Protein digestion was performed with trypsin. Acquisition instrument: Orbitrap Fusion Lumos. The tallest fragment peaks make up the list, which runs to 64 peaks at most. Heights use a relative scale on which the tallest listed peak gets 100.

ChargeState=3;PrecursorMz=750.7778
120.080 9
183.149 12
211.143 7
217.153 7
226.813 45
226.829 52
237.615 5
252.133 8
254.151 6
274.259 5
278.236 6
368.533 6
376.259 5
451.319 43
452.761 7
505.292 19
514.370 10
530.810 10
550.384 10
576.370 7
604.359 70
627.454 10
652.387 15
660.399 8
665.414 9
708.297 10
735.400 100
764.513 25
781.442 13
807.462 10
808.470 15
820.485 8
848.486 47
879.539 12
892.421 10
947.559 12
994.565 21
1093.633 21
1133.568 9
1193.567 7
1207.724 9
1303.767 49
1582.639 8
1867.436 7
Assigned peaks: y4 = 514.370 | y5 +L = 627.454 | y6 +H = 764.513 | y7 +D = 879.539 | y8 +D = 994.565 | y9 +V = 1093.633 | y11 +PI = 1303.767 | y11²⁺ = 652.387 | b2 +[+304.2071]-EA = 505.292 | b3 +V = 604.359 | b4 +M = 735.400 | b5 +I = 848.486 | b6 +V = 947.559 | a3 = 576.370 | a5 = 820.485 | PI-CO internal = 183.149 | PI internal = 211.143
Best match: [+304.2071]-EAVMIVPIVDDHLILIR
Conf.: confident
Mods: a TMTpro tag on the N-terminus
Precursor mass error: -1.2 ppm
Explained intensity: 57%
Bond coverage: 11 of 16
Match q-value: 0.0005
Observed mass: 2249.312 Da